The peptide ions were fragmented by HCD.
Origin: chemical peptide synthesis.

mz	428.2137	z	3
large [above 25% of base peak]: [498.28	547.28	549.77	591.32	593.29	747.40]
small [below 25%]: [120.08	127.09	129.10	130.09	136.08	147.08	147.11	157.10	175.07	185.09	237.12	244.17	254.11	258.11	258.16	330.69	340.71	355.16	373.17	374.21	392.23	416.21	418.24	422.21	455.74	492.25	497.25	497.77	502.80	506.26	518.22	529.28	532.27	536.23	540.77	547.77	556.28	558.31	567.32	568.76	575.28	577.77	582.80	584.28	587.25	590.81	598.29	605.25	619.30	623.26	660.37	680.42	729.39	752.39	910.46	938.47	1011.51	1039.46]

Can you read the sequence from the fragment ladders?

The precursor m/z of 428.2137 at charge 3+ translates to a neutral mass of 1281.619 Da.

y ions in order from the C-terminus, measured from water plus a proton (19.018):
y1 147.11: +128.09 = K
y3 418.24: +271.13 = a gap, perhaps D + R
y4 547.28: +129.04 = E
y5 660.37: +113.09 = L/I
y6 747.40: +87.03 = S
y7 910.46: +163.06 = Y
y8 1011.51: +101.05 = T
Intact peptide (MH+) less the final y ion: 271.12 = a gap, perhaps D + R

b series, reading in from the N-terminus, initial value a proton (1.007):
b2 185.09: +184.08 = a gap, perhaps P + S
b4 373.17: +188.08 = a gap, perhaps G + M, or S + T
b5 536.23: +163.06 = Y
b6 623.26: +87.03 = S

Between the cleavages of b 185.09 and y 1011.51, by the precursor mass: 87.03 = S

Partial sequence: [184.08 Da]STYSLE[271.13 Da]K. Mass does not tell L from I, so L stands for either.

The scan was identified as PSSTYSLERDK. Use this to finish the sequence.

184.08: PS, 184.085 by calculation
271.13: RD, 271.128 by calculation
The whole peptide comes to 1281.620 Da, against 1281.619 measured.

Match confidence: 0.99
Matched peaks: y1 +K = 147.11; y3 +RD = 418.24; y4 +E = 547.28; y5 +L = 660.37; y5++ = 330.69; y6 +S = 747.40; y7 +Y = 910.46; y7++ = 455.74; y8 +T = 1011.51; y8++ = 506.26; y9++ +S = 549.77; y10++ +S = 593.29; b2 +PS = 185.09; b4 +ST = 373.17; b5 +Y = 536.23; b6 +S = 623.26; b10++ = 568.76; y1-H2O = 129.10; y1-NH3 = 130.09; y4-H2O = 529.28; y6-H2O = 729.39; y8-H2O++ = 497.25; y9-H2O++ = 540.77; y10-H2O++ = 584.28; b3-H2O = 254.11; b4-H2O = 355.16; b6-H2O = 605.25; a2 = 157.10; prec-H2O+++ = 422.21; SS-CO internal = 147.08; SS internal = 175.07; Y immonium = 136.08